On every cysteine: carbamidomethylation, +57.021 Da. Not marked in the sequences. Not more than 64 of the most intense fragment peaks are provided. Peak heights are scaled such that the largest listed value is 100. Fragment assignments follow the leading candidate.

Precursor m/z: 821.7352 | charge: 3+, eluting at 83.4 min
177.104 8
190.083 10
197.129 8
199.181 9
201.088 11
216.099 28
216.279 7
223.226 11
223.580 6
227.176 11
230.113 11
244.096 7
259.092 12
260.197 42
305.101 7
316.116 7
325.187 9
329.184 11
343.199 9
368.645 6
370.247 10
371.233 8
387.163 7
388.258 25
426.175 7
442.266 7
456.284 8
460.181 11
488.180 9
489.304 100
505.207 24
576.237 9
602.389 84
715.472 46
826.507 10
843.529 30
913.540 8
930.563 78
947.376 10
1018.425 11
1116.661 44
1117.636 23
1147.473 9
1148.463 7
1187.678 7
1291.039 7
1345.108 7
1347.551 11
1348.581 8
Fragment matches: y2 = 260.197; y3 = 388.258; y4 = 489.304; y5 = 602.389; y6 = 715.472; y7 = 843.529; y8 = 930.563; y9 = 1116.661; y10 = 1187.678; b5 = 505.207; b6 = 576.237; b9 = 947.376; b10 = 1018.425; b11 = 1147.473; b13 = 1347.551; y3-H2O = 370.247; y3-NH3 = 371.233; y7-NH3 = 826.507; y8-NH3 = 913.540; b5-NH3 = 488.180; int. IL-CO = 199.181; int. AE = 201.088; int. SQ = 216.099; int. IL = 227.176; int. TQ = 230.113; int. EE = 259.092; int. DAE = 316.116; int. LTQ-H2O = 325.187; int. SQI = 329.184; int. LTQ = 343.199; int. SQIL = 442.266; int. QILT = 456.284
Best match: DGQGFAQQDAEEAWSQILTQLK
Match confidence: almost certain, 99%
Molecular formula: C107H163N29O38
Theoretical neutral mass: 2462.1714 Da
Error: +5.0 ppm
Intensity explained: 83%
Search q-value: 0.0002
Protein match: Ubiquitin carboxyl-terminal hydrolase (SMACR_06800, A0A8S8ZPZ3)

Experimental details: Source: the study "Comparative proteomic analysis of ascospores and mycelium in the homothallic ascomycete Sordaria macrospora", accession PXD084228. The sample under study is from Sordaria macrospora. Protease used: trypsin. Setup: Q Exactive HF, HCD.